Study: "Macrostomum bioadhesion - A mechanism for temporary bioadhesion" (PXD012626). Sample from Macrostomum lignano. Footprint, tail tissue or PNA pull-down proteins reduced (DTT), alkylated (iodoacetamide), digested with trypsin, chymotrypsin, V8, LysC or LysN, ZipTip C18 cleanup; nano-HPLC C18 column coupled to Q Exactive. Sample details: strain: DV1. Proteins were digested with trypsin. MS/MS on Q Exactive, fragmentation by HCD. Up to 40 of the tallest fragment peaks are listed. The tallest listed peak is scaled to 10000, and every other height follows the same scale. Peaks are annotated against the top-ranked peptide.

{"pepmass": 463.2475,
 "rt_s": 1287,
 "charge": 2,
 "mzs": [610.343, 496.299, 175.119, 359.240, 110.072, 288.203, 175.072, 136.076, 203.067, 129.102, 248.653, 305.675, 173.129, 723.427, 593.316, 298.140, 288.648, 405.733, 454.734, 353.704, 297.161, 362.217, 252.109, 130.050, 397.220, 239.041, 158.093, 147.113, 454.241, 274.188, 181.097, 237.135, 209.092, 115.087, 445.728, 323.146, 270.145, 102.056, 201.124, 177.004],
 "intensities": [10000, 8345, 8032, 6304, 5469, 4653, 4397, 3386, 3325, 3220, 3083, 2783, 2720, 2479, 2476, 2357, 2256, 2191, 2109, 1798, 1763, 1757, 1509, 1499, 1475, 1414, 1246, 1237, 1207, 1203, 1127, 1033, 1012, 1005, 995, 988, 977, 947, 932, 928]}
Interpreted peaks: 175.119 [y1], 288.203 [y2], 359.240 [y3], 496.299 [y4], 248.653 [y4^2], 610.343 [y5], 305.675 [y5^2], 723.427 [y6], 362.217 [y6^2], 405.733 [y7^2], 203.067 [b2], 158.093 [y1-17], 593.316 [y5-17], 297.161 [y5-17^2], 353.704 [y6-17^2], 397.220 [y7-17^2], 298.140 [b3-18], 175.072 [a2], 454.241 [parent-18^2], 454.734 [parent-17^2], 173.129 [internal SL-28], 201.124 [internal SL], 252.109 [internal NH], 323.146 [internal NHA], 110.072 [imm(H)]
Best match: DSLNHALR
Match confidence: 0.99
PTMs: none
Calculated mass: 924.4777 Da
Precursor error: +2.9 ppm
Residues whose order the peaks leave open: none